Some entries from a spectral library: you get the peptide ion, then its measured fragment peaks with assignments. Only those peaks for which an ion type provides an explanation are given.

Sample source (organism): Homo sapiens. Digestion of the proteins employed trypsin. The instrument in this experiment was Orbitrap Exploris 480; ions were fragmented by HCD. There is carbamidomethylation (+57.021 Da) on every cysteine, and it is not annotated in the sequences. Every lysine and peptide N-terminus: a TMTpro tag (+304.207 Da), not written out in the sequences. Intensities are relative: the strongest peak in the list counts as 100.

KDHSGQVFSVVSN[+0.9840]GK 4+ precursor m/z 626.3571
moz = 110.0711 | intensity = 9 | ann = Imm-H,
moz = 120.0806 | intensity = 27 | ann = Imm-F,
moz = 159.1127 | intensity = 9 | ann = int SV-28,
moz = 187.1076 | intensity = 5 | ann = int SV,
moz = 305.2137 | intensity = 17 | ann = whole tag,
moz = 312.1873 | intensity = 6 | ann = y3^2,
moz = 355.7027 | intensity = 10 | ann = y4^2,
moz = 359.5500 | intensity = 5 | ann = b4^3,
moz = 378.5562 | intensity = 7 | ann = b5^3,
moz = 421.2421 | intensity = 100 | ann = b6^3,
moz = 426.7756 | intensity = 13 | ann = b2^2,
moz = 451.3191 | intensity = 30 | ann = y1,
moz = 454.2648 | intensity = 57 | ann = b7^3,
moz = 495.3037 | intensity = 15 | ann = b3^2,
moz = 503.2878 | intensity = 7 | ann = b8^3,
moz = 508.3405 | intensity = 49 | ann = y2,
moz = 532.2972 | intensity = 10 | ann = b9^3,
moz = 538.8197 | intensity = 5 | ann = b4^2,
moz = 567.3303 | intensity = 19 | ann = b5^2,
moz = 623.3673 | intensity = 40 | ann = y3,
moz = 631.3594 | intensity = 71 | ann = b6^2,
moz = 680.8939 | intensity = 41 | ann = b7^2,
moz = 692.3878 | intensity = 8 | ann = y4-18,
moz = 710.3994 | intensity = 91 | ann = y4,
moz = 754.4268 | intensity = 16 | ann = b8^2,
moz = 788.9381 | intensity = 66 | ann = b9-18^2,
moz = 797.9431 | intensity = 21 | ann = b9^2,
moz = 809.4696 | intensity = 17 | ann = y5,
moz = 838.4709 | intensity = 14 | ann = b10-18^2,
moz = 847.4779 | intensity = 6 | ann = b10^2
Confidence: 0.99